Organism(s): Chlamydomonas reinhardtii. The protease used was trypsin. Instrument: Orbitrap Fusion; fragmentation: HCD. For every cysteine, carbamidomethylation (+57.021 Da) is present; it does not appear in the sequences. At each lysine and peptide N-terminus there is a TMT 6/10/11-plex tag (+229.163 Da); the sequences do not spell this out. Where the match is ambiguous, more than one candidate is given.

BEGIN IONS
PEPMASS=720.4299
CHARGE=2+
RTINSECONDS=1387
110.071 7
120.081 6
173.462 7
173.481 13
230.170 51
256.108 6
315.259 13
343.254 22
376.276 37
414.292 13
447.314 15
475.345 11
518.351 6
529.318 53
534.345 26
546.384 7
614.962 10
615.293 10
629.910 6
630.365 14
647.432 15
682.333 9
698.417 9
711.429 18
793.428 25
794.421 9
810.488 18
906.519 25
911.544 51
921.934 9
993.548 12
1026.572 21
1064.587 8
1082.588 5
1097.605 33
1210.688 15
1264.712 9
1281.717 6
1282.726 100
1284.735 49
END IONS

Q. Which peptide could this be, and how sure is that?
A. LADTYLSAK
Confidence: confident, 99%

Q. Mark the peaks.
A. 230.170 -> intact tag, 315.259 -> a1, 343.254 -> b1, 376.276 -> y1, 414.292 -> b2, 447.314 -> y2, 529.318 -> b3, 534.345 -> y3, 630.365 -> b4, 647.432 -> y4, 711.429 -> p-H2O++, 793.428 -> b5, 810.488 -> y5, 906.519 -> b6, 911.544 -> y6, 993.548 -> b7, 1026.572 -> y7, 1064.587 -> b8, 1097.605 -> y8

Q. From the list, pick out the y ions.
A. y1, y2, y3, y4, y5, y6, y7 and y8.

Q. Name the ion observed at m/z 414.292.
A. You are looking at b2 at m/z 414.292, which corresponds to the first 2 residues (LA), charge 1+.